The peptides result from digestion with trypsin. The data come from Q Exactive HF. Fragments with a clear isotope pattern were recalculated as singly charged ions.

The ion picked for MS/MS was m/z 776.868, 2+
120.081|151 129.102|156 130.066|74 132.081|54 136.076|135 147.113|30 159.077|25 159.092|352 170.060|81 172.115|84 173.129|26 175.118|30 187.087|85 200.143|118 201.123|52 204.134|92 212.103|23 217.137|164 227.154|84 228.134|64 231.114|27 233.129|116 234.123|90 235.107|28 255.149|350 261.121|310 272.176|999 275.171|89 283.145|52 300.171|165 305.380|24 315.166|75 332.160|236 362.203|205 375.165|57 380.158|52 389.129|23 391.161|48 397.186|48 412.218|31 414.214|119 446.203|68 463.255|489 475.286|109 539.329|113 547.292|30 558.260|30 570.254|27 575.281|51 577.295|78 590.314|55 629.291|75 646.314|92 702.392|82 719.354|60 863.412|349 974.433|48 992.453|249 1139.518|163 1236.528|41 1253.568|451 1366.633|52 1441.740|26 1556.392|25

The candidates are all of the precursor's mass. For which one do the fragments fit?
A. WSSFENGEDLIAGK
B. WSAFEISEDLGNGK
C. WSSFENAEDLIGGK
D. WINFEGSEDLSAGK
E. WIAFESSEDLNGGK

WINFEGSEDLSAGK (D). Looking at matched b and y ions, we get 4 for A, 3 for B, 3 for C, 15 for D and 5 for E.

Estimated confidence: confident
Identified fragments: imm F = 120.081, y1-H2O = 129.102, y1 = 147.113, int(SA) = 159.077, imm W = 159.092, int(LS-CO) = 173.129, int(LS) = 201.123, y2 = 204.134, int(IN) = 228.134, a2 = 272.176, y3 = 275.171, b2 = 300.171, y4 = 362.203, int(GSED) = 389.129, int(NFE) = 391.161, b3-NH3 = 397.186, b3 = 414.214, y5 = 475.286, y11^2 = 570.254, y6 = 590.314, y7 = 719.354, y9 = 863.412, y10-H2O = 974.433, y10 = 992.453, y11 = 1139.518, y12-NH3 = 1236.528, y12 = 1253.568, y13 = 1366.633